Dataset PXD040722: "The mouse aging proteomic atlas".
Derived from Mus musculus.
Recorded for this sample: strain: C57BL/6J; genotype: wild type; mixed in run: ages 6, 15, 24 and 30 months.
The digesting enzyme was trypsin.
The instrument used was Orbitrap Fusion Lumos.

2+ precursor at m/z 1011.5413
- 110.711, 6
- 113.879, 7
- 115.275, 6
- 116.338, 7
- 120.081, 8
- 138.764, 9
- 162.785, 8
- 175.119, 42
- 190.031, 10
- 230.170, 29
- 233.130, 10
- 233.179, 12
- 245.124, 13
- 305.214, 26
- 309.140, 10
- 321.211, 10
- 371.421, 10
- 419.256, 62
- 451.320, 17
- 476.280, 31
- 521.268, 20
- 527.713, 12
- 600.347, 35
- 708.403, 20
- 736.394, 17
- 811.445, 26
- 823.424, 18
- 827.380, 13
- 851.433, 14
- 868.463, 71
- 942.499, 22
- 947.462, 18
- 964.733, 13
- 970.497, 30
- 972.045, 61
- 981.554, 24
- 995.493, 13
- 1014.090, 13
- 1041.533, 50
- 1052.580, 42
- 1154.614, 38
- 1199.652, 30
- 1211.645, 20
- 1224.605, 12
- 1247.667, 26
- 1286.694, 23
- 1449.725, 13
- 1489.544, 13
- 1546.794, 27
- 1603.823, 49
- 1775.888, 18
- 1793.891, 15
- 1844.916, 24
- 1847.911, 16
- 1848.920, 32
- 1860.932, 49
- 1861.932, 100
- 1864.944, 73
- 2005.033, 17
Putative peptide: (+304.21)-NGPYSFALGPNPTVQR
Est. probability: 0.99
Elemental formula: C85[13C]7H141N23[15N]2O26; Monoisotopic mass: 2021.0655 Da; Error: +1.3 ppm; Matched intensity: 50%; Taxon: Mus musculus; Neutral mass: 2021.068 Da
Assigned peaks:
m/z 120.081: imm F
m/z 175.119: y1
m/z 305.214: cleaved tag
m/z 419.256: b1
m/z 476.280: b2
m/z 600.347: y5
m/z 708.403: a4
m/z 736.394: b4
m/z 811.445: y7
m/z 823.424: b5
m/z 851.433: y8-NH3
m/z 868.463: y8
m/z 942.499: a6
m/z 970.497: b6
m/z 981.554: y9
m/z 1041.533: b7
m/z 1052.580: y10
m/z 1154.614: b8
m/z 1199.652: y11
m/z 1211.645: b9
m/z 1286.694: y12
m/z 1546.794: y14
m/z 1603.823: y15